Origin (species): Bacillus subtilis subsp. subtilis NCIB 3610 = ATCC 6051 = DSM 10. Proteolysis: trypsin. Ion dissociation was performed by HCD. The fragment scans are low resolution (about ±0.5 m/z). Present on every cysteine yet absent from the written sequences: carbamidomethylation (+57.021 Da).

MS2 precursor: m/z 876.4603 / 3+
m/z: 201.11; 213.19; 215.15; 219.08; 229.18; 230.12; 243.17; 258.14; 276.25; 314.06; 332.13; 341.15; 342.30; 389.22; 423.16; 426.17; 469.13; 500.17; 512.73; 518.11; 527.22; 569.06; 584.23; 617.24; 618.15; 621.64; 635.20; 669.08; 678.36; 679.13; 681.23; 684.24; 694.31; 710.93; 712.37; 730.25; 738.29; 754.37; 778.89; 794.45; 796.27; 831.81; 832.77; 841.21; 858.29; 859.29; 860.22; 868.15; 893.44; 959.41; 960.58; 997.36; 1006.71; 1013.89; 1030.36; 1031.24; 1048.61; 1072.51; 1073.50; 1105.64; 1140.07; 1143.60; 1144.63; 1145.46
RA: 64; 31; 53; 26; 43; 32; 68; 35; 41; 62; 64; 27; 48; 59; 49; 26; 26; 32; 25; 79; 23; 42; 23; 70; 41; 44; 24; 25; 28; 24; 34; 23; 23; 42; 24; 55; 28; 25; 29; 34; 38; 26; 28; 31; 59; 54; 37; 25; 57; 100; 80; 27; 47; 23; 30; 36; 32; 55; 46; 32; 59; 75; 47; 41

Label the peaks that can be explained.
219.08 = b2, 276.25 = y2, 389.22 = y3, 518.11 = y4, 617.24 = y5, 621.64 = b11(2+), 678.36 = b12(2+), 712.37 = y6-H2O, 730.25 = y6, 754.37 = b7-H2O, 858.29 = y7, 959.41 = y8, 1030.36 = b9, 1072.51 = y9, 1073.50 = y9+i, 1140.07 = y20(2+), 1143.60 = y10, 1144.63 = y10+i

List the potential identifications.
MSMPPLDEELVLEALTQLVELEK, almost certain, 99%